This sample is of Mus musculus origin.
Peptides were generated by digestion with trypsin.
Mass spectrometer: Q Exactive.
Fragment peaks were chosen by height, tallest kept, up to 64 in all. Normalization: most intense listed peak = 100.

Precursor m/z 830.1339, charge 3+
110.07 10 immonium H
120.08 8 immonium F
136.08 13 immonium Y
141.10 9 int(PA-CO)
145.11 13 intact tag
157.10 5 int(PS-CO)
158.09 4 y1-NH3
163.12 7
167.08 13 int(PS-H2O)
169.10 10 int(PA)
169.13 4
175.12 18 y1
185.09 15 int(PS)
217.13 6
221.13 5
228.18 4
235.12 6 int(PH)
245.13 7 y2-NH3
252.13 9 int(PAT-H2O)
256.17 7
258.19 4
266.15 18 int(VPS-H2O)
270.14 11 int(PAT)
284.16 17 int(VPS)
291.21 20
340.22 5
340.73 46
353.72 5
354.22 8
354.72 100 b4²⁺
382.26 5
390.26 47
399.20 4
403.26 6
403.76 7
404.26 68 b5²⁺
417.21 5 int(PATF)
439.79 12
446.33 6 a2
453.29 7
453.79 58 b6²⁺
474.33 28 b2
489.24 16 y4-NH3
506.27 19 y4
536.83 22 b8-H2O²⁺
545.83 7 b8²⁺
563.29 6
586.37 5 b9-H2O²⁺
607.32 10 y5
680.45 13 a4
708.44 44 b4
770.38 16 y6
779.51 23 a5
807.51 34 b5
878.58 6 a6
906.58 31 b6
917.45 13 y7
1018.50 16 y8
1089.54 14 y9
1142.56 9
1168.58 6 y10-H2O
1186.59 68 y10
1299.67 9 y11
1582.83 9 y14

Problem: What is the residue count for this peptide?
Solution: 20 residues in total.

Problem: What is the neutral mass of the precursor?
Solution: Evaluating 3 × (m/z − 1.00728) gives 2487.380 Da.

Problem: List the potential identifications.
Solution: (itraq4)-GK(itraq4)PHVVPSVLPATFYTPFSR - high

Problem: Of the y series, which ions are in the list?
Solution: y1, y4, y5, y6, y7, y8, y9, y10, y11 and y14.

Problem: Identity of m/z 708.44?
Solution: The ion at m/z 708.44 is b4, corresponding to the first 4 residues (GKPH), charge 1+.